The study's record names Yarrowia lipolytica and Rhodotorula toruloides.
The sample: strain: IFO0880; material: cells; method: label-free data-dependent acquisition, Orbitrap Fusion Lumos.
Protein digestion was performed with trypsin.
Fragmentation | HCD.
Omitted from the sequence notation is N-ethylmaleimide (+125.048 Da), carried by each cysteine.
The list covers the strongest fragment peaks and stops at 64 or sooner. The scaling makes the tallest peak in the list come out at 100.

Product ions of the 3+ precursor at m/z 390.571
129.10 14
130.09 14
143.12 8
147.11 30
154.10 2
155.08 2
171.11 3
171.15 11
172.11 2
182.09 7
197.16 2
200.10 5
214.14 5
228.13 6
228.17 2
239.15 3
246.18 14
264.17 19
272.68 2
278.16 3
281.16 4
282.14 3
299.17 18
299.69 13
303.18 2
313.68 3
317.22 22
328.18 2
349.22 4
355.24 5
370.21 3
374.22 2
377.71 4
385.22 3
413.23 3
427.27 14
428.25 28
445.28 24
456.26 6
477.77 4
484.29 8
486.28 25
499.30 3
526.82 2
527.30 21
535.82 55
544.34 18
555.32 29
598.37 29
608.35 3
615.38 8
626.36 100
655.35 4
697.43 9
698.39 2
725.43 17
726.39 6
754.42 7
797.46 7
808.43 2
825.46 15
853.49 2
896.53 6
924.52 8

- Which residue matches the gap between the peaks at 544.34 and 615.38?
  The match is alanine (A): gap 71.04, residue mass 71.04.

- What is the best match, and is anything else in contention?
  VVREAAVQAVK [99%]

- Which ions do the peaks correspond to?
    147.11 y1 +K
  246.18 y2 +V
  317.22 y3 +A
  445.28 y4 +Q
  544.34 y5 +V
  272.68 y5++
  615.38 y6 +A
  486.28 y9++ +REA
  535.82 y10++ +V
  355.24 b3 +VVR
  484.29 b4 +E
  555.32 b5 +A
  278.16 b5++
  626.36 b6 +A
  313.68 b6++
  725.43 b7 +V
  853.49 b8 +Q
  924.52 b9 +A
  129.10 y1-H2O
  130.09 y1-NH3
  228.17 y2-H2O
  427.27 y4-H2O
  428.25 y4-NH3
  477.77 y9-NH3++
  526.82 y10-H2O++
  527.30 y10-NH3++
  608.35 b6-H2O
  171.15 a2
  598.37 a6
  697.43 a7
  896.53 a9
  143.12 internal AV-CO
  171.11 internal AV
  172.11 internal QA-CO
  200.10 internal QA
  228.13 internal VQ
  299.17 internal AVQ
  370.21 internal AAVQ
  385.22 internal VRE
  456.26 internal VREA

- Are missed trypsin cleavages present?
  After R3; 1 in total.

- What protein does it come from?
  Elongation factor 3 (Rt10032_c08g3424, A0A511KGA9, Rhodotorula toruloides), residues 127 to 137; it is shared, with other genes numbering 2.

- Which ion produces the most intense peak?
  m/z 626.36: b6, the first 6 residues (VVREAA), charge 1+.

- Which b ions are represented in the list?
  b3, b4, b5, b6, b7, b8 and b9.